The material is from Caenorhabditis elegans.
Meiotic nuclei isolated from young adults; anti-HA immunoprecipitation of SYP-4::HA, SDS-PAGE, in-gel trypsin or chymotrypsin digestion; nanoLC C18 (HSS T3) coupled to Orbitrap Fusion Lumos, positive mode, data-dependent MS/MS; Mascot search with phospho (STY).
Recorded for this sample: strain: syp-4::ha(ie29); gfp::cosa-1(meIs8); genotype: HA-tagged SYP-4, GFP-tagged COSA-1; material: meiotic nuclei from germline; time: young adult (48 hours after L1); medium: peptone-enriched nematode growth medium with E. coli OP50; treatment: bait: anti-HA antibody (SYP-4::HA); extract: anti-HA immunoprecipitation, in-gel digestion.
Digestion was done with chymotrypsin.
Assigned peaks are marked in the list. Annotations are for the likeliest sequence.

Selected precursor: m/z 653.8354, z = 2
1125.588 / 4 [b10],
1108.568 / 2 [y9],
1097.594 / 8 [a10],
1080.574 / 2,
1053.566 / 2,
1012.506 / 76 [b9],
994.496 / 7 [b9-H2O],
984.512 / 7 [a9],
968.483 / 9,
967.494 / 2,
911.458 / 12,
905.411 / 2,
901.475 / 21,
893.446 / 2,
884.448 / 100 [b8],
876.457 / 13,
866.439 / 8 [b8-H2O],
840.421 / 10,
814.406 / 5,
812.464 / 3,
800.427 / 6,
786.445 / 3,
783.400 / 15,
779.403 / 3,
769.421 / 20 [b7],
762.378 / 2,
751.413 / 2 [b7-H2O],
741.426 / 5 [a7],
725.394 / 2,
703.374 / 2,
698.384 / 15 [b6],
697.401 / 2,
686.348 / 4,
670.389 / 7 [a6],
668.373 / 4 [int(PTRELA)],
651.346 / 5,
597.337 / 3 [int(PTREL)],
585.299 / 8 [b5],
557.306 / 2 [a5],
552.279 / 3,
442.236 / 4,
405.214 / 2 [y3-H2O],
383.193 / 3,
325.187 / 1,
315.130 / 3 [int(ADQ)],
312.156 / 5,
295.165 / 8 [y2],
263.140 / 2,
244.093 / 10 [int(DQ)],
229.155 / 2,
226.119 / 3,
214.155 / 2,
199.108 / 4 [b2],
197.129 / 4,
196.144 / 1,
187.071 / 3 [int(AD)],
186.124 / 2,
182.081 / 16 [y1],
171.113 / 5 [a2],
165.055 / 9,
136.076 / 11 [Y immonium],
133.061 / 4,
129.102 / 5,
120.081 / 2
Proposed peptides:
- TPTRELADQIY - confident, 99%
Modifications: none | Intensity explained: 66% | Bonds covered: 7 of 10 | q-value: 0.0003 | Order not fixed by the main ion series: T1-P2, T3-E5